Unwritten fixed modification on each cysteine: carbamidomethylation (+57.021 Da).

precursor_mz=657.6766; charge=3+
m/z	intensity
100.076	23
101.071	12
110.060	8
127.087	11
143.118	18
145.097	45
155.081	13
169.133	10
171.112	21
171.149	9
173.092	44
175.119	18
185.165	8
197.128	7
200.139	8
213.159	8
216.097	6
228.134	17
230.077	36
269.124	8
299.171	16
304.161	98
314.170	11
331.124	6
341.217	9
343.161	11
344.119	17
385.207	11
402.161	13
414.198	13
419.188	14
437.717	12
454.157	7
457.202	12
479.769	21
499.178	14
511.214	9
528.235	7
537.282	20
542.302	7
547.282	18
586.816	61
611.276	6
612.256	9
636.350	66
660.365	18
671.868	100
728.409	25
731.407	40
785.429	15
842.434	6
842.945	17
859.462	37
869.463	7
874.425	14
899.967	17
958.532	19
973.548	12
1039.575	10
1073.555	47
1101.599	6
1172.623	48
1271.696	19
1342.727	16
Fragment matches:
mz,ion
175.119,y(1) +R
304.161,y(2) +E
419.188,y(3) +D
547.282,y(4) +K
660.365,y(5) +L
731.407,y(6) +A
859.462,y(7) +Q
958.532,y(8) +V
479.769,y(8) 2+
1073.555,y(9) +D
537.282,y(9) 2+
1172.623,y(10) +V
586.816,y(10) 2+
1271.696,y(11) +V
636.350,y(11) 2+
1342.727,y(12) +A
671.868,y(12) 2+
728.409,y(13) 2+ +L
785.429,y(14) 2+ +N
842.945,y(15) 2+ +D
899.967,y(16) 2+ +N
173.092,b(2) +AT
402.161,b(4) +ND
842.434,y(7)-NH3
155.081,b(2)-H2O
269.124,b(3)-H2O
499.178,b(5)-NH3
611.276,b(6)-H2O
612.256,b(6)-NH3
145.097,a(2)
143.118,int AV-CO
171.112,int AV
200.139,int NL-CO
216.097,int TN
228.134,int NL
230.077,int ND
299.171,int NLA
314.170,int VVD
331.124,int TND
343.161,int DNL
344.119,int NDN
385.207,int AVVD
414.198,int DNLA
457.202,int NDNL
101.071,immonium Q
Best match: ATNDNLAVVDVQALKDER (99%)
Share of listed intensity explained: 86%
Bonds covered: 16 of 17
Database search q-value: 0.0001
Order not shown by the fragments: A1-T2

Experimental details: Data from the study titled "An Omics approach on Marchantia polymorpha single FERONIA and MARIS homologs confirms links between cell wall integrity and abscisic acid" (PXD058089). The sample under study is from Marchantia polymorpha. Sample details: run type: fraction series; material: thallus with rhizoids; pooled conditions: Tak-1, Tak-2, Mpfer-1, Mpmri-1; extract: strong cation exchange fractionation; fraction: SCX fraction 6. The peptides result from digestion with trypsin. Acquisition: HCD on Q Exactive Plus.